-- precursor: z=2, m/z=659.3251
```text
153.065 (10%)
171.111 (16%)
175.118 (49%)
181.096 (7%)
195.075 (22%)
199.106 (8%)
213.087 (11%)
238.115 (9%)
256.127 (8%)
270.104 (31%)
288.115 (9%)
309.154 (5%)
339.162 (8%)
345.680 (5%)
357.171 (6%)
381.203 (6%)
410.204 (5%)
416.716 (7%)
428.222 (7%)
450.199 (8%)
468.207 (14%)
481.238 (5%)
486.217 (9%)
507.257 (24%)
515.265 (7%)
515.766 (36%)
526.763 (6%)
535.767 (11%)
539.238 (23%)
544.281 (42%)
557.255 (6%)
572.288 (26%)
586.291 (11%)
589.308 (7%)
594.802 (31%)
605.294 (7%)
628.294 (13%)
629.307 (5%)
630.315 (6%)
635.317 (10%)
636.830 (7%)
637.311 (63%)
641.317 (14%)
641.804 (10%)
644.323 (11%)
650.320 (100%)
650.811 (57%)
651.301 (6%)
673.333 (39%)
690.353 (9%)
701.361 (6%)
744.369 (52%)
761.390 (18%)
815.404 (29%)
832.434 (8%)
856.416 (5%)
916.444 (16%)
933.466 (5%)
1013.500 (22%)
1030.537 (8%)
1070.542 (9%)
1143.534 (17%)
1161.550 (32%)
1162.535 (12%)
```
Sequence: [Acetyl]-STGPTAATGSNRR - 99%
Modified residues: acetylation on the N-terminus
Matched intensity: 75%
Bond coverage: 9 of 12
Fragment annotation: 171.111 is int PT-28; 175.118 is y1; 181.096 is int PT-18; 199.106 is int PT; 213.087 is b2-18; 238.115 is int TGP-18; 256.127 is int TGP; 270.104 is b3-18; 288.115 is b3; 345.680 is y6^2+; 357.171 is int TGPT; 381.203 is y7^2+; 416.716 is y8^2+; 468.207 is b5-18; 486.217 is b5; 507.257 is y10-17^2+; 515.265 is y4-17; 515.766 is y10^2+; 535.767 is y11-17^2+; 539.238 is b6-18; 544.281 is y11^2+; 557.255 is b6; 572.288 is y5-17; 586.291 is y12-17^2+; 589.308 is y5; 594.802 is y12^2+; 628.294 is b7; 650.320 is p-18^2+; 650.811 is p-17^2+; 673.333 is y6-17; 690.353 is y6; 744.369 is y7-17; 761.390 is y7; 815.404 is y8-17; 832.434 is y8; 916.444 is y9-17; 933.466 is y9; 1013.500 is y10-17; 1030.537 is y10; 1070.542 is y11-17; 1143.534 is b12

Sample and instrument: The study covers Homo sapiens and Bos taurus. The digest was prepared with trypsin. Spectra were recorded on Orbitrap Ascend using HCD fragmentation.